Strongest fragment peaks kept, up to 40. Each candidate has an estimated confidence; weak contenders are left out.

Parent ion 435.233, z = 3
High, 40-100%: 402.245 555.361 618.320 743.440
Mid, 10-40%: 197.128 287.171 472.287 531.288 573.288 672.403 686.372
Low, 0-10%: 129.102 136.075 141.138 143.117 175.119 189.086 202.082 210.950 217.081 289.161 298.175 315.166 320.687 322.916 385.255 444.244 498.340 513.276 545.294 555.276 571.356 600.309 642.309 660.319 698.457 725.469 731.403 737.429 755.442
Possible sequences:
- KLSEVEESINR 0.55
- KLSEVESEINR 0.35
Observed mass: 1302.677 Da
Fragment annotation under the best match: 175.119: y1; 289.161: y2; 315.166: internal SIN; 402.245: y3; 600.309: y5-18; 618.320: y5; 686.372: b6

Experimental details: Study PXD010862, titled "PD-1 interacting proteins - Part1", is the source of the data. Source organism: Mus musculus. The sample: material: CD4+ effector T cells; extract: Strep-Tactin affinity purification of PD-1 complexes. The peptides result from digestion with trypsin. Recorded on Orbitrap Fusion Lumos. Fragment peaks have been charge-reduced to 1+ wherever their charge could be determined.